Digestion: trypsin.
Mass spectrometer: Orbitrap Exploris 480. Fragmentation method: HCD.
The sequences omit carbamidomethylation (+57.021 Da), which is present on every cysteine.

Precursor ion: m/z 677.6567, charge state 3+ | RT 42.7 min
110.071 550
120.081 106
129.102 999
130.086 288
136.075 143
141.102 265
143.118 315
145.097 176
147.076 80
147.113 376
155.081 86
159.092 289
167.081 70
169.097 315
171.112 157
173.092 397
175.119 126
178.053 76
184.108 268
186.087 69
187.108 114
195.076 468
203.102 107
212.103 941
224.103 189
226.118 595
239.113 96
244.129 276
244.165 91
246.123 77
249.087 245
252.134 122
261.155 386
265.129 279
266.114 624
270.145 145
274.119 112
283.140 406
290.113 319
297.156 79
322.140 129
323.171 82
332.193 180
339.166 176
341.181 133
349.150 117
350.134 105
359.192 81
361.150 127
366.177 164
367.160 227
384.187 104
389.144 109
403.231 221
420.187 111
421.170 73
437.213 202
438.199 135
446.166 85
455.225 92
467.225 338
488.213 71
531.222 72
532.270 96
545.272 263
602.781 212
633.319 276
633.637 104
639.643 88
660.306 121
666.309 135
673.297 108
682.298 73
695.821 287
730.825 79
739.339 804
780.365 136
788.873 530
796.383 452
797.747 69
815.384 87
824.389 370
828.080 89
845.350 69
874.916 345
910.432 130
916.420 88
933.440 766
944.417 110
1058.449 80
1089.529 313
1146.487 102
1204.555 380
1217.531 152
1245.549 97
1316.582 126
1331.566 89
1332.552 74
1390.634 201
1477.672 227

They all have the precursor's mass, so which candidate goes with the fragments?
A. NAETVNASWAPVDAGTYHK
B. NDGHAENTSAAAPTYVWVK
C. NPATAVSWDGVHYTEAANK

Pick C, NPATAVSWDGVHYTEAANK. Matched fragment ions of the b and y series: 2 for A, 1 for B and 25 for C.

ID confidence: 99%
Peaks accounted for:
- 110.071: Imm-H
- 129.102: y1-H2O
- 130.086: y1-NH3
- 136.075: Imm-Y
- 141.102: int(PA-CO)
- 143.118: int(AV-CO)
- 145.097: int(AT-CO)
- 147.113: y1
- 155.081: int(AT-H2O)
- 159.092: Imm-W
- 169.097: int(PA)
- 171.112: int(AV)
- 173.092: int(AT)
- 184.108: a2
- 186.087: int(AN)
- 187.108: int(VS)
- 195.076: b2-NH3
- 212.103: b2
- 244.129: y2-NH3
- 246.123: int(SW-CO)
- 252.134: int(PAT-H2O)
- 261.155: y2
- 265.129: b3-H2O
- 266.114: b3-NH3
- 270.145: int(PAT)
- 274.119: int(SW)
- 283.140: b3
- 332.193: y3
- 341.181: int(PATA)
- 359.192: int(TAVS)
- 366.177: b4-H2O
- 367.160: b4-NH3
- 384.187: b4
- 389.144: int(SWD)
- 403.231: y4
- 437.213: b5-H2O
- 438.199: b5-NH3
- 446.166: int(SWDG)
- 455.225: b5
- 467.225: y8++
- 488.213: int(VSWD)
- 531.222: int(HYTE)
- 532.270: y5
- 545.272: y10++
- 602.781: y11++
- 633.319: y6
- 639.643: y18+++
- 695.821: y12++
- 730.825: y13-NH3++
- 739.339: y13++
- 780.365: y14-NH3++
- 788.873: y14++
- 796.383: y7
- 815.384: y15-H2O++
- 824.389: y15++
- 874.916: y16++
- 910.432: y17++
- 916.420: y8-NH3
- 933.440: y8
- 1089.529: y10
- 1204.555: y11
- 1390.634: y12
- 1477.672: y13